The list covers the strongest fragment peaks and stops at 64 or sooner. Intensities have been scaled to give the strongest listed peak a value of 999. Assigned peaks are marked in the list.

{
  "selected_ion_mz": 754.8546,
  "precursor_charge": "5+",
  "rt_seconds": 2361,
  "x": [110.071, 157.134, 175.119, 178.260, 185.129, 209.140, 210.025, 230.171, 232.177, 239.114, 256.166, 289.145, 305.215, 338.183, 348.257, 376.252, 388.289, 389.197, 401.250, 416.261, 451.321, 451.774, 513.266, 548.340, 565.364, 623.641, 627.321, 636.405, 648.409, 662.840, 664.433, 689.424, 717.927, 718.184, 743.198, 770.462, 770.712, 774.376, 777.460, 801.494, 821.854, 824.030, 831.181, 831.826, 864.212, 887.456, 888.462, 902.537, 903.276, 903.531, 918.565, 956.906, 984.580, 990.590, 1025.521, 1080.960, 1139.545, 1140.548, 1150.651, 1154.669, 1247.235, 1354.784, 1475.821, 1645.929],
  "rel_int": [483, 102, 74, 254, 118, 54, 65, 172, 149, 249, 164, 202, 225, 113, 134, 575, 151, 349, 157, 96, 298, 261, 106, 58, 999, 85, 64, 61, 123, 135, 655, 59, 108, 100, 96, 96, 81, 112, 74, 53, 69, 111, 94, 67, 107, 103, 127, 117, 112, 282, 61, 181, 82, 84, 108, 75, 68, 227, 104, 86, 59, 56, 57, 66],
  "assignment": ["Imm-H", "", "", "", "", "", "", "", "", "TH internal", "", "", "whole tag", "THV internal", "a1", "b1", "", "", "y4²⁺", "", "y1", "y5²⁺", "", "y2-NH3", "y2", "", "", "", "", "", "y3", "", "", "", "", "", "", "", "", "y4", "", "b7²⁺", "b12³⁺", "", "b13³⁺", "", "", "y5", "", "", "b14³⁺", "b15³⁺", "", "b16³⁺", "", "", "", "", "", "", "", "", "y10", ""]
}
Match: (+304.21)-APPK(+304.21)K(+304.21)PDSK(+304.21)EPVVYDTHVNK(+304.21)
Match confidence: 0.99
Other possibilities: none
Modified residues: a TMTpro tag on the N-terminus, a TMTpro tag on K4, a TMTpro tag on K5, a TMTpro tag on K9 and a TMTpro tag on K20
Elemental formula: C141[13C]35H286N32[15N]10O46
Observed mass: 3769.237 Da
Order not fixed by the main ion series: P2-D7, S8-E10, P11-V12

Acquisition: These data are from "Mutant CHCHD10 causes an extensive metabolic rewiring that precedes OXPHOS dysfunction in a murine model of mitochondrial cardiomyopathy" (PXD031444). The sample under study is from Mus musculus. Conditions of this sample: material: heart. Protease used: trypsin. Data were collected with HCD fragmentation on Orbitrap Fusion Lumos.